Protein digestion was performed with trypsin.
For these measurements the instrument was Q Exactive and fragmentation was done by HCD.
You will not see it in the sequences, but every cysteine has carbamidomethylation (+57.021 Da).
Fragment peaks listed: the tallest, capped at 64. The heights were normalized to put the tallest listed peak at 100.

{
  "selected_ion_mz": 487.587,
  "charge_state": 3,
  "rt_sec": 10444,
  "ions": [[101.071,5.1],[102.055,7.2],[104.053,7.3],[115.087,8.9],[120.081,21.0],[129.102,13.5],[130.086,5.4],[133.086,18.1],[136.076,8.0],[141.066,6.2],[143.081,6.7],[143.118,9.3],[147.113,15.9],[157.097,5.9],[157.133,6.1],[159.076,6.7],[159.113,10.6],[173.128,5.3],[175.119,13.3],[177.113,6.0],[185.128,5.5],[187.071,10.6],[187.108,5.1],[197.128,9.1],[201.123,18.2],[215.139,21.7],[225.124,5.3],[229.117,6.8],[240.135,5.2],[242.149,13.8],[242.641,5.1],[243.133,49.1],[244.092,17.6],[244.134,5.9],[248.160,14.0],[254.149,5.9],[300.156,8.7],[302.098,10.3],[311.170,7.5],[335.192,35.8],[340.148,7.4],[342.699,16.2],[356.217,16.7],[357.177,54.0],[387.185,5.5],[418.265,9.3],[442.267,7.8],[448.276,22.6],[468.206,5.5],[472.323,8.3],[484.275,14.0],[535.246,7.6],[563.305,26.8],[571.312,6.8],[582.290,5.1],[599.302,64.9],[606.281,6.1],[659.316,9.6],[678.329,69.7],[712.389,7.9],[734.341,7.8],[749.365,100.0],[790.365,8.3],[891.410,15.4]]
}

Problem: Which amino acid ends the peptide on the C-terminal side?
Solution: That is lysine (K).

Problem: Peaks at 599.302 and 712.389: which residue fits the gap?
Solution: The gap is 113.087, which matches leucine or isoleucine (L/I), residue mass 113.084.

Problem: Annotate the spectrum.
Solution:
147.11: y1 +K
248.16: y2 +T
335.19: y3 +S
448.28: y4 +I
563.31: y5 +D
678.33: y6 +D
749.37: y7 +A
243.13: b2 +LE
356.22: b3 +I
484.28: b4 +Q
599.30: b5 +D
712.39: b6 +I
129.10: y1-H2O
130.09: y1-NH3
225.12: b2-H2O
215.14: a2
157.13: int IA-CO
159.08: int AD-CO
173.13: int IS-CO
185.13: int IA
187.07: int AD
201.12: int IS
229.12: int DI
242.15: int IQ
244.09: int QD
300.16: int DIA
302.10: int ADD
357.18: int IQD
101.07: imm Q
102.06: imm E

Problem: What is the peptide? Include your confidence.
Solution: LEIQDIADDISTK
Confidence: confident

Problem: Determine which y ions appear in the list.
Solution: y1, y2, y3, y4, y5, y6 and y7.

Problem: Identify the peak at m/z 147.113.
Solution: At m/z 147.113: y1, corresponding to the last residue (K), charge 1+.

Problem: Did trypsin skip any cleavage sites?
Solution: There are none.